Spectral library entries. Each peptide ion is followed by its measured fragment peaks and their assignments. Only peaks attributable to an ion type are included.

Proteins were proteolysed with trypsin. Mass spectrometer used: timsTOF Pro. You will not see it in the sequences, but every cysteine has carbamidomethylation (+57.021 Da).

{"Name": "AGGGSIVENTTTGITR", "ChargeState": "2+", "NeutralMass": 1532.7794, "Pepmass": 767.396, "mz": [276.170, 330.140, 389.246, 415.229, 425.214, 443.222, 446.273, 514.298, 524.282, 542.289, 547.318, 602.830, 648.369, 671.334, 749.412, 785.374, 845.438, 846.440, 863.455, 974.475, 992.498, 1073.540, 1088.532, 1091.561, 1204.651, 1533.781], "i": [44, 91, 28, 151, 304, 80, 62, 131, 95, 83, 169, 29, 129, 145, 245, 55, 29, 34, 382, 146, 1000, 95, 39, 658, 28, 995], "ion": ["y2", "b5", "y3", "a6", "b6-H2O", "b6", "y4", "a7", "b7-H2O", "b7", "y5", "y11²⁺", "y6", "b8", "y7", "b9", "y8-H2O", "y8-NH3", "y8", "y9-H2O", "y9", "y10-H2O", "b12", "y10", "y11", "precursor"]}
Posterior probability: 99%

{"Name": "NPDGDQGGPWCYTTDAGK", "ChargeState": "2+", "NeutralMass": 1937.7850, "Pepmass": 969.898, "mz": [384.151, 390.197, 499.178, 592.291, 627.231, 667.229, 741.275, 755.353, 1198.523, 1255.529, 1727.698, 1806.716, 1824.746, 1938.787], "i": [24, 20, 50, 34, 37, 16, 18, 30, 17, 13, 42, 24, 210, 1000], "ion": ["b4", "y4", "b5", "y6", "b6", "b7-NH3", "b8", "y7", "y10", "y11", "y16", "y17-H2O", "y17", "precursor"]}
Posterior probability: 99%